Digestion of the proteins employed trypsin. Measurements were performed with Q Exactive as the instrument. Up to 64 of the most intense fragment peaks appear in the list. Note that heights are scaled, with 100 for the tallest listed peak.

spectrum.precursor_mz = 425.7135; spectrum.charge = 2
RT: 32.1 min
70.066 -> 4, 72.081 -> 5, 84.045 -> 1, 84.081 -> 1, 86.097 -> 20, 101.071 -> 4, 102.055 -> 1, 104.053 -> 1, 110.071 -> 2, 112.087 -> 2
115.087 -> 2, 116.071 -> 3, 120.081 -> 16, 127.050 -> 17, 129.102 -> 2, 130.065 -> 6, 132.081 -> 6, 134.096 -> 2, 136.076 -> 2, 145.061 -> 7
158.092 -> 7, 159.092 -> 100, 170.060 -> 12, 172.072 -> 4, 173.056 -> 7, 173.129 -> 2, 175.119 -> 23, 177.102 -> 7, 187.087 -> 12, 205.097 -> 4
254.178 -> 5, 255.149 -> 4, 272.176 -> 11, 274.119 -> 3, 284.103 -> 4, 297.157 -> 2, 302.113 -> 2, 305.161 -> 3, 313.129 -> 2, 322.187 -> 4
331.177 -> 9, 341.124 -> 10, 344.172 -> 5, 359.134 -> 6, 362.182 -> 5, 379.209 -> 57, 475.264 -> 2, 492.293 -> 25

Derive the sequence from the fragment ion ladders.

With m/z 425.7135 and charge 2+, the precursor has a neutral mass of 849.412 Da.

For the y series, read from the C-terminus and start from water plus a proton (19.018):
y1 175.119: +156.101 = R
y2 322.187: +147.068 = F
y3 379.209: +57.022 = G
y4 492.293: +113.084 = L/I
Last y ion to MH+: 358.13 = residues not identified by this step

b ions in order from the N-terminus, measured from a proton (1.007):
b2 173.056: +172.049 = tentatively D + G, order unknown
b3 359.134: +186.078 = W

Sequence with mass gaps: <gap 172.049>WLGFR. Read L as L or I.

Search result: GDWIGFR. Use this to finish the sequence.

Gap 172.049 -> GD (172.048)
Whole peptide: calculated 849.413 Da, measured 849.412.

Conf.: very high, 98%
Ion assignments: 175.12 (y1); 322.19 (y2); 379.21 (y3); 492.29 (y4); 173.06 (b2); 359.13 (b3); 158.09 (y1-NH3); 305.16 (y2-NH3); 362.18 (y3-NH3); 475.26 (y4-NH3); 331.18 (y5-NH3²⁺); 341.12 (b3-H2O); 145.06 (a2); 177.10 (int GF-CO); 205.10 (int GF); 274.12 (int DW-CO); 302.11 (int DW); 86.10 (immonium L/I); 112.09 (immonium R-NH3); 120.08 (immonium F); 159.09 (immonium W)